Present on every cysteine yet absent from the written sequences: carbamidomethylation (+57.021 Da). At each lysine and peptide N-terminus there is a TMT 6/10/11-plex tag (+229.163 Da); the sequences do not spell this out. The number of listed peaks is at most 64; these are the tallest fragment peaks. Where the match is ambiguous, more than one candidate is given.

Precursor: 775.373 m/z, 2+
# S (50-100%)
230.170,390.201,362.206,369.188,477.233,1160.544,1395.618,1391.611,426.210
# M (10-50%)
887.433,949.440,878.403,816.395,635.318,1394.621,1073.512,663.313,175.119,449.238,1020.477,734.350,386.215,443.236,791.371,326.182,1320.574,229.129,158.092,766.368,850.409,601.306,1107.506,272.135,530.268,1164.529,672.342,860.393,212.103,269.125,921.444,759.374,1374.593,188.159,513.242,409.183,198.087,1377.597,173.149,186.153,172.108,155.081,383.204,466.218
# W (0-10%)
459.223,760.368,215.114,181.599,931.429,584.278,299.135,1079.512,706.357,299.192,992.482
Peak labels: y1 +R (175.119), y4 +PGG (386.215), y5 +G (443.236), y6 +S (530.268), y7 +A (601.306), y8 +A (672.342), y9 +S (759.374), y10 +G (816.395), y11 +A (887.433), y12 +W (1073.512), y13 +S (1160.544), b1 +C (390.201), b2 +S (477.233), b3 +W (663.313), b4 +A (734.350), b5 +G (791.371), b6 +S (878.403), b7 +A (949.440), b8 +A (1020.477), b9 +S (1107.506), b10 +G (1164.529), y1-NH3 (158.092), y2-NH3 (215.114), y3-NH3 (272.135), y4-NH3 (369.188), y5-NH3 (426.210), y6-NH3 (513.242), y7-NH3 (584.278), b2-H2O (459.223), b6-H2O (860.393), b7-H2O (931.429), a1 (362.206), a2 (449.238), a3 (635.318), a4 (706.357), a6 (850.409), a7 (921.444), a8 (992.482), a9 (1079.512), precursor-H2O++ (766.368), internal GP (155.081), internal GPG (212.103), internal GPGG (269.125), internal SGPG (299.135), cleaved tag (230.170)
Interpretation: CSWAGSAASGPGGR
Assignment confidence: very high
Cleavages seen: 11 of 13; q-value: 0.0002; Protein match: MAP7 domain-containing protein 2 (Map7d2, D4A4L4); Taxon: Rattus norvegicus; Stretches of unproven order: P11-G13

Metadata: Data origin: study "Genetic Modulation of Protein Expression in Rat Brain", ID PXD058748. The specimen is from Rattus norvegicus. Conditions of this sample: material: whole brain. Protein cleavage by trypsin. Setup: Orbitrap Fusion, HCD.